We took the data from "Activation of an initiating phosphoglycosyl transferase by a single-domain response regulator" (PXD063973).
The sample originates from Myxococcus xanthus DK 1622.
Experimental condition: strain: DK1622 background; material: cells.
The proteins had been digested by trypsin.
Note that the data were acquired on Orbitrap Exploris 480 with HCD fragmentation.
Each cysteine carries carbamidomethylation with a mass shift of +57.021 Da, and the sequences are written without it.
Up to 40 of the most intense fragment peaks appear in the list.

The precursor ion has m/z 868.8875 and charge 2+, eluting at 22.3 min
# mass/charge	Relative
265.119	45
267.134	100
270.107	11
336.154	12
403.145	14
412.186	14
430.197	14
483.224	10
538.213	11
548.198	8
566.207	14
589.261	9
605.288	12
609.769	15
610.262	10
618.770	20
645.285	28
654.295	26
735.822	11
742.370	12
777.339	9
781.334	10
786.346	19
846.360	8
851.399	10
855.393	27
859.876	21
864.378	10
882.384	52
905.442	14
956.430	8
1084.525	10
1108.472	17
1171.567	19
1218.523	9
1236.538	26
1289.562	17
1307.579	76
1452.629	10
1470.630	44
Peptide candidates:
1. GTEDYSKTPEGAAYTF (confidence 99%)
Chemical formula: C77H109N17O29
Monoisotopic mass: 1735.7577 Da
Precursor error: +1.6 ppm
Explained intensity: 93%
Bonds covered: 10 of 15
Protein: PrkA protein (prkA, Q1D060)
Measured neutral mass: 1735.760 Da
Stretches of unproven order: G1-D4, P9-E10, G11-A12
Peaks accounted for: 267.134 -> y(2)+, 1307.579 -> b(13)+, 882.384 -> b(8)+, 265.119 -> int(YT), 1470.630 -> b(14)+, 645.285 -> b(13)-H2O++, 855.393 -> y(8)+, 1236.538 -> b(12)+, 654.295 -> b(13)++, 859.876 -> prec-H2O++, 618.770 -> b(12)++, 1171.567 -> y(11)+, 786.346 -> b(15)++, 1289.562 -> b(13)-H2O+, 1108.472 -> b(10)+, 609.769 -> b(12)-H2O++, 403.145 -> b(4)+, 566.207 -> b(5)+, 430.197 -> y(3)+, 412.186 -> y(3)-H2O+, 336.154 -> int(AYT), 735.822 -> b(14)++, 270.107 -> b(3)-H2O+, 538.213 -> a(5)+, 610.262 -> b(12)-NH3++, 781.334 -> b(7)+, 1452.629 -> b(14)-H2O+, 864.378 -> b(8)-H2O+, 1084.525 -> y(10)+, 483.224 -> y(4)-H2O+, 777.339 -> b(15)-H2O++, 589.261 -> int(PEGAAY), 1218.523 -> b(12)-H2O+, 548.198 -> b(5)-H2O+, 956.430 -> y(9)+